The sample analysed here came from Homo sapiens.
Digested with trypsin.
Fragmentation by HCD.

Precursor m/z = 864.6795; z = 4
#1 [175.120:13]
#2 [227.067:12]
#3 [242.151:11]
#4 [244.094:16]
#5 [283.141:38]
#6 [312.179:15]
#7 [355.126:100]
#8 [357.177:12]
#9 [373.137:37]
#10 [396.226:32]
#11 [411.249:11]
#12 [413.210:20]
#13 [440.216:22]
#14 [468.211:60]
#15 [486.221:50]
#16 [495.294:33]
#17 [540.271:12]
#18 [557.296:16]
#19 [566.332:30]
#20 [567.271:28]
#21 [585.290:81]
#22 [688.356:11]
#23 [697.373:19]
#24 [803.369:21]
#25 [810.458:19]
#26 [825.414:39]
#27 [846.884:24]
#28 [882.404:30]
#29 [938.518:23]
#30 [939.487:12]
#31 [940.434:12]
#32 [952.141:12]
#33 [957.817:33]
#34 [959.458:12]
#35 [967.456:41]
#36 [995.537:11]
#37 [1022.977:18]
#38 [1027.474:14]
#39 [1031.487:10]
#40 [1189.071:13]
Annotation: y1 175.120, b2-H2O 227.067, internal QL 242.151, internal DQ 244.094, internal PGQ 283.141, y2 312.179, b3-H2O 355.126, internal DQL 357.177, b3 373.137, internal PGQL 396.226, y3 411.249, y6++ 413.210, b4-H2O 468.211, b4 486.221, internal PGQLV 495.294, a5 557.296, internal PGQLVA 566.332, b5 585.290, y5 688.356, y13++ 803.369, y6 825.414, y14++ 846.884, y15++ 882.404, y7 940.434, y26+++ 957.817, y17++ 967.456, y18-NH3++ 1022.977, y8 1027.474, y18++ 1031.487, y21++ 1189.071
Match: EDQLVPGQLVAMLQGIASGMNYLSN[+0.9840]HNYVHR
Posterior probability: 98%
Modified residues: deamidation on N25
Share of listed intensity explained: 83%
Cleavages seen: 16 of 30
Source protein: Ephrin type-A receptor 1 (EPHA1, P21709)
Position in protein: 718-748
Protein's organism: Homo sapiens
Measured neutral mass: 3454.689 Da